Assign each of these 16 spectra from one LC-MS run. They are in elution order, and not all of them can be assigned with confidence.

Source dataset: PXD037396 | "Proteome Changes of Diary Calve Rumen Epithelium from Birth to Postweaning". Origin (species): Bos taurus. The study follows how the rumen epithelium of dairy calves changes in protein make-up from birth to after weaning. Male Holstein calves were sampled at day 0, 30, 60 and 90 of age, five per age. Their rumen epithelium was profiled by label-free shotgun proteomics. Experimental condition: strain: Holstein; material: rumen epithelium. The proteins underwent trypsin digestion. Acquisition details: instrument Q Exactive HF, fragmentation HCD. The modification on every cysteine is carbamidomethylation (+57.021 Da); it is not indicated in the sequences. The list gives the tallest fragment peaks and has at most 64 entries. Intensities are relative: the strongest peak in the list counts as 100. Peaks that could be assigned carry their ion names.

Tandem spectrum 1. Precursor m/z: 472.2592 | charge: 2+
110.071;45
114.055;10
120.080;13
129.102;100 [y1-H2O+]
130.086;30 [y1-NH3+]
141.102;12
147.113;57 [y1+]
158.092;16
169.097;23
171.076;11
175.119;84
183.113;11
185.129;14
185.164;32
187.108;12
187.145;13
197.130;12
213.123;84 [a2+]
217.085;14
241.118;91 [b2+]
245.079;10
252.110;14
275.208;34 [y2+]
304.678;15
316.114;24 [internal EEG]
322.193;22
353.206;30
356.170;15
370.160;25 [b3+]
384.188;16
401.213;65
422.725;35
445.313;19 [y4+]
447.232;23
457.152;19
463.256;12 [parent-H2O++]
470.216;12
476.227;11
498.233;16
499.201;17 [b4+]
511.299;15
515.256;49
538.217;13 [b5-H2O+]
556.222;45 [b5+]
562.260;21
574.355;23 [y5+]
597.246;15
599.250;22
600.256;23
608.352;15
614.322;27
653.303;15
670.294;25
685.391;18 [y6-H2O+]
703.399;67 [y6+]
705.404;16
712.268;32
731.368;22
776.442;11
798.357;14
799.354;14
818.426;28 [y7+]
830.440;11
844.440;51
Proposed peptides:
- [Delta:H(2)C(2)]-VDEEGLKK | about even, 60%

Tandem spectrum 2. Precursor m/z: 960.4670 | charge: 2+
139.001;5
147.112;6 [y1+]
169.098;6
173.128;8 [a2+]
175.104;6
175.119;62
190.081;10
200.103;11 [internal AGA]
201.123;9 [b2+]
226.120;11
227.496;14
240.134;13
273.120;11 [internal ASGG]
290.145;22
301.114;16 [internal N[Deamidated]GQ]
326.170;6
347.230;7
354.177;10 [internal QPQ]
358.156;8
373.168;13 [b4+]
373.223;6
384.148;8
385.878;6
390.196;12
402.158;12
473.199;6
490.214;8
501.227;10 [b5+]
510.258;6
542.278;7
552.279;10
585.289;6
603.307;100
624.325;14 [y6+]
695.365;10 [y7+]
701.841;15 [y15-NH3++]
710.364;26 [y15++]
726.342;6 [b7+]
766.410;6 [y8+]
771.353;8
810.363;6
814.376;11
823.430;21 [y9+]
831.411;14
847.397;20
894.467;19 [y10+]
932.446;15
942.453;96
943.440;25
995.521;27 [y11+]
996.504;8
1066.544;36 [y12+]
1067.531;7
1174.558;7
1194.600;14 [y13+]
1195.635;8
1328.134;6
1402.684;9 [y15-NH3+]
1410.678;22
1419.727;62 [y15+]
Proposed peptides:
- VTN[Deamidated]GQPQQATAGAASGGYIK | highly likely, 85%
Chemical formula: C81H130N24O30
Mass error: -9.9 ppm
Explained intensity: 37%
Cleavages seen: 12 of 19

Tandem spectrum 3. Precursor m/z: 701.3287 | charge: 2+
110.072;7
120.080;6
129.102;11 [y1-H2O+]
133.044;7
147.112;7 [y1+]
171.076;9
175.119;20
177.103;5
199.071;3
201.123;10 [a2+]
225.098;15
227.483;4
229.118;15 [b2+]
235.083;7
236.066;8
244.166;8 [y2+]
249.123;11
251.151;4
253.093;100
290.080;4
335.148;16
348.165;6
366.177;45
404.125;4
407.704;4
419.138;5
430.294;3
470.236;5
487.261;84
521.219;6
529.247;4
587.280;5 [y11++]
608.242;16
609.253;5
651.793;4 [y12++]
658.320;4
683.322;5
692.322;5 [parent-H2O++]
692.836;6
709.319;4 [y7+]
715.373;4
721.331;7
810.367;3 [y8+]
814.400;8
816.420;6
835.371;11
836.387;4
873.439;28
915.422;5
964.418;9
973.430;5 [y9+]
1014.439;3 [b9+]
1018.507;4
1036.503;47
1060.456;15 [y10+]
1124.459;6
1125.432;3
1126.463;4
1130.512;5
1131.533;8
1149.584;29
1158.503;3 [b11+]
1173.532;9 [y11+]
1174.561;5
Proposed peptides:
- VEISYTPSDGSPK with a sodium ion in place of a proton (+21.982 Da); the site is not settled | about even, 40%

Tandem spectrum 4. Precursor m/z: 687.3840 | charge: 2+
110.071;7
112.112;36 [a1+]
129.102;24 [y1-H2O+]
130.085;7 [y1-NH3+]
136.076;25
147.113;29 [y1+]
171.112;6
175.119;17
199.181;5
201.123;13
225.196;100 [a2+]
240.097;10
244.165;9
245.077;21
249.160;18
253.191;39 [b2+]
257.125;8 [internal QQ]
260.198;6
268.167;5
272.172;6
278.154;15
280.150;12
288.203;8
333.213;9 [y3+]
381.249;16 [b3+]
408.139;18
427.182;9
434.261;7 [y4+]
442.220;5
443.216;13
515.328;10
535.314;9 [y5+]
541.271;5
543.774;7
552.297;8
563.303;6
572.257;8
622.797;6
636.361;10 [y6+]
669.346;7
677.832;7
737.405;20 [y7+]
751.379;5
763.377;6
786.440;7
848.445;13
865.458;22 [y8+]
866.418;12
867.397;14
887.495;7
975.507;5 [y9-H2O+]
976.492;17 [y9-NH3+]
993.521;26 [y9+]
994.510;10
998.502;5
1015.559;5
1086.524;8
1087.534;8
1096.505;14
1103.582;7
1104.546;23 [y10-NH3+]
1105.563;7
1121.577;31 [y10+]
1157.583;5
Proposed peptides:
- [Delta:H(2)C(2)]-LLQQQTTTTSVK | more likely than not, 75%

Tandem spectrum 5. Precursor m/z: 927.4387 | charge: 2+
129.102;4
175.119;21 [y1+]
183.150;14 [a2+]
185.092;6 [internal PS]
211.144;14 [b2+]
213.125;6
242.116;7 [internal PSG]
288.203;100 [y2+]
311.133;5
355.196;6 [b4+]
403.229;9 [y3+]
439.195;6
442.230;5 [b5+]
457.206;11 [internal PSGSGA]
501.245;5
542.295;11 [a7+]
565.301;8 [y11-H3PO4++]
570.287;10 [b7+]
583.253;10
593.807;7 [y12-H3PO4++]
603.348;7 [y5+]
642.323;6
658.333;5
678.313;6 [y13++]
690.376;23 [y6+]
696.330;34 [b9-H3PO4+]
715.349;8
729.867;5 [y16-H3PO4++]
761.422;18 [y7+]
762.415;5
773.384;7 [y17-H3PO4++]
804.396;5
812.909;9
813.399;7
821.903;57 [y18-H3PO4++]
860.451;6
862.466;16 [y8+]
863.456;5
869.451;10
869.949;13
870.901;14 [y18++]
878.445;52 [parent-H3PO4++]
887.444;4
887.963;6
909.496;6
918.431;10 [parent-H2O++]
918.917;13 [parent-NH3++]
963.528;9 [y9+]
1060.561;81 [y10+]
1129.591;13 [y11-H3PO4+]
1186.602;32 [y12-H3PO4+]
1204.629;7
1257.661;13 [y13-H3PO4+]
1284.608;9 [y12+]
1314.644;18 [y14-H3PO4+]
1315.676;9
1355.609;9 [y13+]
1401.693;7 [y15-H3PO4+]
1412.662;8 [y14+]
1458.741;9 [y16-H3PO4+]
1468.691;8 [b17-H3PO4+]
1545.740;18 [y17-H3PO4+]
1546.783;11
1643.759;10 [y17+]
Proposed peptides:
- LPSGSGAGS[Phospho]PTTASTVDIR | almost certain, 99%
Chemical formula: C73H125N22O32P
Mass error: +3.3 ppm
Explained intensity: 82%
Cleavages seen: 15 of 18

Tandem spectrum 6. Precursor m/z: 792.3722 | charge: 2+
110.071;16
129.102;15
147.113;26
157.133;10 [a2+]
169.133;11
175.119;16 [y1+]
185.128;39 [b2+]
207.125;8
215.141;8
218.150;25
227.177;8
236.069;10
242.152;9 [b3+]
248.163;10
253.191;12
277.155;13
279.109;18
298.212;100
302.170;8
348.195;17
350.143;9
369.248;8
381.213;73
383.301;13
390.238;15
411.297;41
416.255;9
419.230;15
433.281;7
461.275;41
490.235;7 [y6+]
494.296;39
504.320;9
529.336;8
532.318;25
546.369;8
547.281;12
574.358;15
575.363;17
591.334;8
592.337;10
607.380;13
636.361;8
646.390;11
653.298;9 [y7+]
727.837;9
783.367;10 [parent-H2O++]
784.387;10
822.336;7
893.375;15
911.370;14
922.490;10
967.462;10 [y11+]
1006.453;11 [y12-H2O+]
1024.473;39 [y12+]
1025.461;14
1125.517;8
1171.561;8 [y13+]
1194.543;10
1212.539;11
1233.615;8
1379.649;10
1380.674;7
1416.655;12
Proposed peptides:
- LAGGGGFGGGSLYGGGGSR | highly likely, 90%
Chemical formula: C67H102N22O23
Mass error: -12.0 ppm
Explained intensity: 16%
Cleavages seen: 8 of 18

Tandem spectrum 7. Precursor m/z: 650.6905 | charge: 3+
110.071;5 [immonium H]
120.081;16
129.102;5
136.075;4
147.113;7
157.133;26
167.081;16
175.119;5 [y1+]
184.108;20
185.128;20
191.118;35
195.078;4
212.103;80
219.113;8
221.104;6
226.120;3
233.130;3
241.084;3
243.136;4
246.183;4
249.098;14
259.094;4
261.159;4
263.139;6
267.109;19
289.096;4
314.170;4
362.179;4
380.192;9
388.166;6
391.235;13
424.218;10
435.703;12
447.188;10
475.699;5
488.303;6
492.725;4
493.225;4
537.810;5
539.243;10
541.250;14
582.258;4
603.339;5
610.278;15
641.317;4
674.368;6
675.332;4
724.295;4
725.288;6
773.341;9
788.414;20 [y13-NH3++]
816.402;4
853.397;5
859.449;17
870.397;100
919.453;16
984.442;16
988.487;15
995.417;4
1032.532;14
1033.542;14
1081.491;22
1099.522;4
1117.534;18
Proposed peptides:
- RAEELHQQDVLLTQLR at M+1 | less likely, 30%

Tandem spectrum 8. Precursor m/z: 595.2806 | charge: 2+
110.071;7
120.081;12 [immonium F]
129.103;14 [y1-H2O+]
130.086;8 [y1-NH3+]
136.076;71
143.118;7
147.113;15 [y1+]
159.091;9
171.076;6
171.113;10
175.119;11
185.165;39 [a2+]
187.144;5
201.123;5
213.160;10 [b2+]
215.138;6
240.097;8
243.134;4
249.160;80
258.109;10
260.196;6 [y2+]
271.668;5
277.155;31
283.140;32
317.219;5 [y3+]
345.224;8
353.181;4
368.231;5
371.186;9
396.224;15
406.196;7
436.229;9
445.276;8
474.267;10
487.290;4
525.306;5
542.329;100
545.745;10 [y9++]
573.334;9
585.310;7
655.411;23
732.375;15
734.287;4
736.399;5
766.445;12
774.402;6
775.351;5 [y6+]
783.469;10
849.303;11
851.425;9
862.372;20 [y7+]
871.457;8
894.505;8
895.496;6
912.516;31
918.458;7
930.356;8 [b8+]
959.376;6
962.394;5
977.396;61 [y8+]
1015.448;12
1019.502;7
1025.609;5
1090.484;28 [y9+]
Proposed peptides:
- VLDSFCEGLK + a sodium ion in place of a proton (+21.982 Da) (site open) | highly likely, 90%

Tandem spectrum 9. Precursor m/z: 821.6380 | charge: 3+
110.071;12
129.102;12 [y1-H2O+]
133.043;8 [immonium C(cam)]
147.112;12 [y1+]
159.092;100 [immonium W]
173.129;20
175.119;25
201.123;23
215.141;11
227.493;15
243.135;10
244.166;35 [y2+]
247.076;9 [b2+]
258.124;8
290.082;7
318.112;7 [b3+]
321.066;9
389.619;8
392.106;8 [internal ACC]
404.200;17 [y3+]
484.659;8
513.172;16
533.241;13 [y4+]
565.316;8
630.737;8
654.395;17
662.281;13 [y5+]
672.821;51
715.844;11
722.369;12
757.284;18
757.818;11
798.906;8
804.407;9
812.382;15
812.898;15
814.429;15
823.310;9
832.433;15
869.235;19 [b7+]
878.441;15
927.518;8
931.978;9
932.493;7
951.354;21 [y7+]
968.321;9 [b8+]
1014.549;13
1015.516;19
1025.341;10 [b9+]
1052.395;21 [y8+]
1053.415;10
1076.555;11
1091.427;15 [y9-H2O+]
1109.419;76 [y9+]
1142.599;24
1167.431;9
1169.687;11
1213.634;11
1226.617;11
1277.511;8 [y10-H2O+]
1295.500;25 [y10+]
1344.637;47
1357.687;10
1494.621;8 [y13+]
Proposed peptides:
- MDACCCAVGAAWGTECEECPK at M+1 | almost certain, 99%
Chemical formula: C96H148N28O36S6
Explained intensity: 42%
Cleavages seen: 14 of 20

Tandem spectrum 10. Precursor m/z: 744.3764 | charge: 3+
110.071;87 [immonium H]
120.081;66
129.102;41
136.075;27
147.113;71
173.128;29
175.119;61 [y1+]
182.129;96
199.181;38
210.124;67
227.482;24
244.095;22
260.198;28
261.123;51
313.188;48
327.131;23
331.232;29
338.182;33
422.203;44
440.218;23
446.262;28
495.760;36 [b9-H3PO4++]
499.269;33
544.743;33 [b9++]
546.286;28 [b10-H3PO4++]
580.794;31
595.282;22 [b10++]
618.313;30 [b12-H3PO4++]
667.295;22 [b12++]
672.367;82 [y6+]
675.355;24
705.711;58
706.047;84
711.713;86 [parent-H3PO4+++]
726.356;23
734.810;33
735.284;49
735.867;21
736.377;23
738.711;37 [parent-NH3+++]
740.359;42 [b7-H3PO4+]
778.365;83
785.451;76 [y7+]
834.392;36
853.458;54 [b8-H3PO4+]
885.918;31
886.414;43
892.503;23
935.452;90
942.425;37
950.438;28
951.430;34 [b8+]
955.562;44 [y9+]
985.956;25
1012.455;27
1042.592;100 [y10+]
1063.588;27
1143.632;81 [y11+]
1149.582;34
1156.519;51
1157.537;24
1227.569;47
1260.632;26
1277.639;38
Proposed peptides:
- RQVS[Phospho]ASELHTSGILGPETLR | about even, 45%
- RQVSAS[Phospho]ELHTSGILGPETLR | about even, 40%

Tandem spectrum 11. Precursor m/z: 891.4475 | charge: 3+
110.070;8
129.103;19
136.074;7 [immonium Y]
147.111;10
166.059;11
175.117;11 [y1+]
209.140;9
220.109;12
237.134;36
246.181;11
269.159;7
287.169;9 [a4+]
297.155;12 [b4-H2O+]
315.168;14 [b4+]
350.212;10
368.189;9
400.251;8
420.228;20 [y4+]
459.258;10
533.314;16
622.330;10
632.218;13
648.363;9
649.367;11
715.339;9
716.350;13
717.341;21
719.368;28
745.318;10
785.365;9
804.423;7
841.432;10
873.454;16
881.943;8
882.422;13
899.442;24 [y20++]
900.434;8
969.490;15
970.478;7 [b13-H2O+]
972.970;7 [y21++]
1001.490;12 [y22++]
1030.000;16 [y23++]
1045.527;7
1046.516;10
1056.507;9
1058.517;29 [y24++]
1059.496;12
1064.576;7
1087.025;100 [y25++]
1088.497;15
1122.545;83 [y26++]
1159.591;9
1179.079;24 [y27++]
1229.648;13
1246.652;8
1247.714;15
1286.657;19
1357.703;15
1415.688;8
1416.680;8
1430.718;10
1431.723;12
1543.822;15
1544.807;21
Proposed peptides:
- GGSLLAGGGGFGGGSLYGGGGSRTISASSAR at M+1 | highly likely, 90%
Chemical formula: C111H179N37O40
Explained intensity: 39%
Cleavages seen: 10 of 30

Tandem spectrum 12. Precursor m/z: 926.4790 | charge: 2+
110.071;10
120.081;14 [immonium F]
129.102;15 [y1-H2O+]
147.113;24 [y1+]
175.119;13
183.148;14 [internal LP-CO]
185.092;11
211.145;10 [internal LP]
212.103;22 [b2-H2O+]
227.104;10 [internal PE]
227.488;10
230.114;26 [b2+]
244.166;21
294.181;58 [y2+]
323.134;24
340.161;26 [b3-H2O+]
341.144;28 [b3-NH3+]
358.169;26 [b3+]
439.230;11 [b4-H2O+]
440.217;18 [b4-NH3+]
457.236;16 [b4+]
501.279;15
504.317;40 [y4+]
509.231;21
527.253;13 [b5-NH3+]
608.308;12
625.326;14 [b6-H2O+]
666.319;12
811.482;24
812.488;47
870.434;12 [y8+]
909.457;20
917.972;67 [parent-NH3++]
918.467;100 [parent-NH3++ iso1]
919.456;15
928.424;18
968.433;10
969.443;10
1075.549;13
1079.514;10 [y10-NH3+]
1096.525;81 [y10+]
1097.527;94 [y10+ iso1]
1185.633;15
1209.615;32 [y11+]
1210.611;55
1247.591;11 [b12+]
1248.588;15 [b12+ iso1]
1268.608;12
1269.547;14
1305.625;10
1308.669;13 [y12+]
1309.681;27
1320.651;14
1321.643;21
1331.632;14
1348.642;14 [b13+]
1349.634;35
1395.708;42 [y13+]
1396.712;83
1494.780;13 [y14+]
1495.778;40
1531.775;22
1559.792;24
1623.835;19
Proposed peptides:
- QTQVSVLPEGGETPLFK plus a sodium ion in place of a proton (+21.982 Da), site not determined | highly likely, 90%

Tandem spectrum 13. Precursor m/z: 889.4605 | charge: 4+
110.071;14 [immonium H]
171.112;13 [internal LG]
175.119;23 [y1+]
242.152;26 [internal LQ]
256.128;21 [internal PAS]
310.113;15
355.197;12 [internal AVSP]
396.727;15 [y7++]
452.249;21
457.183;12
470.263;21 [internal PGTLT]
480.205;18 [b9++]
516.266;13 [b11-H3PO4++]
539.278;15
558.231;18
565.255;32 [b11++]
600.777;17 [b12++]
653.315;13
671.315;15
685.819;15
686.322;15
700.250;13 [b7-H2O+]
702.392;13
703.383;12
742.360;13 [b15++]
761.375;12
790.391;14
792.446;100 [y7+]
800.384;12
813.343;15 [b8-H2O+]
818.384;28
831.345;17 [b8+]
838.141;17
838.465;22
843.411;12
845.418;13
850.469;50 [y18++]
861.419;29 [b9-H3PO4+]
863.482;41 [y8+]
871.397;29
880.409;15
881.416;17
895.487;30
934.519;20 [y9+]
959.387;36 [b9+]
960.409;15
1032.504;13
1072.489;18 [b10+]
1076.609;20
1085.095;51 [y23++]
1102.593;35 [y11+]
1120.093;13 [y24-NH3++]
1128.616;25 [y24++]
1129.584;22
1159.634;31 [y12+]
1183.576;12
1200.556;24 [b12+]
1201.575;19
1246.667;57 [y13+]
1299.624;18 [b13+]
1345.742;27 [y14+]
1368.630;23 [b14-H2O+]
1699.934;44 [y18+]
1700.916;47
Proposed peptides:
- AHSS[Phospho]PASLQLGAVSPGTLTPTGVVSGPAAAPAAQHLR | about even, 60%
- AHS[Phospho]SPASLQLGAVSPGTLTPTGVVSGPAAAPAAQHLR | less likely, 25%

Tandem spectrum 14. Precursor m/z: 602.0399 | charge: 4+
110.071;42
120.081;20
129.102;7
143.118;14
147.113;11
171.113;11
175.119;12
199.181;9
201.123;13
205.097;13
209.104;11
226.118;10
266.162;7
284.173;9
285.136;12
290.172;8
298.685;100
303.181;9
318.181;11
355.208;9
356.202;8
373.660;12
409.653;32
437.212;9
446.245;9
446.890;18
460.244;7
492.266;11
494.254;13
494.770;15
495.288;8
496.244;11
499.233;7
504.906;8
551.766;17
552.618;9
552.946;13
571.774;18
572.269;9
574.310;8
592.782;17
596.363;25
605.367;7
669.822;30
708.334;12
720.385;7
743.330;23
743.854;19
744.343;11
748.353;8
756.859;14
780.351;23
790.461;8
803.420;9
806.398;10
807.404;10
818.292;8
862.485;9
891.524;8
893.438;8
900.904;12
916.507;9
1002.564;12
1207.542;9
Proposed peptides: unknown

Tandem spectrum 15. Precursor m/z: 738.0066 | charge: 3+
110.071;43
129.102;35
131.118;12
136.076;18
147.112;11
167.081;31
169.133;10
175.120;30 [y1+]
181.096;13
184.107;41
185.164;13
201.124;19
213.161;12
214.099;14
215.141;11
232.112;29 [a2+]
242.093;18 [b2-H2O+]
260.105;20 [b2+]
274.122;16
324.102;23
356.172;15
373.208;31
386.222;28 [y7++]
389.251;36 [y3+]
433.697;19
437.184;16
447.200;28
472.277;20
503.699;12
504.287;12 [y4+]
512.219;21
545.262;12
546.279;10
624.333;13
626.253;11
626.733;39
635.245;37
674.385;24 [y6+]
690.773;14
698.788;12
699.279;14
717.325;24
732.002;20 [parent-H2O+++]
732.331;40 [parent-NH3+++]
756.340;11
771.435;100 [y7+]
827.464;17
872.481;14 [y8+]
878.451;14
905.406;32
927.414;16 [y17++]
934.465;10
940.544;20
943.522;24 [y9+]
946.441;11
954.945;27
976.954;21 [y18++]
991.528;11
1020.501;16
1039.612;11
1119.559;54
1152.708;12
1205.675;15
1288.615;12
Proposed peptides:
- QMVGQVNVEMDATPGIDLTR with a potassium ion in place of a proton (+37.956 Da) (unlocalised) | about even, 40%

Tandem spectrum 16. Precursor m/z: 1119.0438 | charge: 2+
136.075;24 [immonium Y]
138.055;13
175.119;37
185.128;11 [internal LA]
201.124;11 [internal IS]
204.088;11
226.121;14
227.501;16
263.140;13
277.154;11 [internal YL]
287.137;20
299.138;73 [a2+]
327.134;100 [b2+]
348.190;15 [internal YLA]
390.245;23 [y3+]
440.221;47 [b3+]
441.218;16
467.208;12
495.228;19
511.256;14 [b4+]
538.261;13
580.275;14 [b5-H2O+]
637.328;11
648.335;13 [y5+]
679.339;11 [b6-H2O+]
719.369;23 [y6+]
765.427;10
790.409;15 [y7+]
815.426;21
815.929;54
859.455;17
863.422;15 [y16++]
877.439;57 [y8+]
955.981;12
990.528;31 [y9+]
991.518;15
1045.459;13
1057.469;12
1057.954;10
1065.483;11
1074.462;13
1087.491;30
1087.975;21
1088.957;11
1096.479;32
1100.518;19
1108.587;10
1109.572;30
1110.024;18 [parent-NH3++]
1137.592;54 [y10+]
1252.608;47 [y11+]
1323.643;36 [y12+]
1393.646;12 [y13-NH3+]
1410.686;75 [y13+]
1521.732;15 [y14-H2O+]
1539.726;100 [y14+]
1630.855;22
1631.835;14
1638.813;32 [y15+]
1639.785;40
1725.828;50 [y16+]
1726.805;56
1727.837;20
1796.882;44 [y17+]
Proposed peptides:
- YYLASVESADFISAAEESRK at M+1 | almost certain, 99%
Chemical formula: C99H150N24O35
Explained intensity: 59%
Cleavages seen: 15 of 19